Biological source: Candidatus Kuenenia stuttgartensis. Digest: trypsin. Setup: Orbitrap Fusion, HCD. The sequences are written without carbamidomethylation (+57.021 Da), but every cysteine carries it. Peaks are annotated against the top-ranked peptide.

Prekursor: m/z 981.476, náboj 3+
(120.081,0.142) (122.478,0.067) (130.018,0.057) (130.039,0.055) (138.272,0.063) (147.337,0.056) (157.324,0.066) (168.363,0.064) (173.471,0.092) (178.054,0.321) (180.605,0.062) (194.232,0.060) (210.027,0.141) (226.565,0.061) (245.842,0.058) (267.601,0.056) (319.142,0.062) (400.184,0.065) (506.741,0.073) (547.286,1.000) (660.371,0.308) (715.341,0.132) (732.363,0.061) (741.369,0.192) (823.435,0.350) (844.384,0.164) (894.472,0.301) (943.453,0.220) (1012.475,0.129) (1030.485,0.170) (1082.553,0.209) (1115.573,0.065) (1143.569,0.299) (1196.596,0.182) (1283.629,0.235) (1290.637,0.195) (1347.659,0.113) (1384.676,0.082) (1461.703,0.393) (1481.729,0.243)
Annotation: immonium F = 120.081, int. FGN = 319.142, int. NPTS = 400.184, b9-H2O 2+ = 506.741, y5 = 547.286, y6 = 660.371, b6 = 715.341, y14-H2O 2+ = 732.363, y14 2+ = 741.369, y7 = 823.435, b7 = 844.384, y8 = 894.472, b8 = 943.453, b9-H2O = 1012.475, b9 = 1030.485, y10 = 1082.553, a10 = 1115.573, b10 = 1143.569, y11 = 1196.596, y12 = 1283.629, b11 = 1290.637, b12 = 1347.659, y13 = 1384.676, b13 = 1461.703, y14 = 1481.729
Assignment: IRDTNDEVSLFGNPTSNTSAYLPSSTR
Match probability: 0.99
Alternatives: none close
Molecular formula: C124H196N36O47
Calculated monoisotopic mass: 2941.4054 Da
Explained intensity: 81%
Cleavages seen: 16 of 26
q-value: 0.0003
Protein match: S-layer protein (KsCSTR_09970, A0A6G7GLF5)
Protein positions: 392-418
Specificity: one end was not made by the enzyme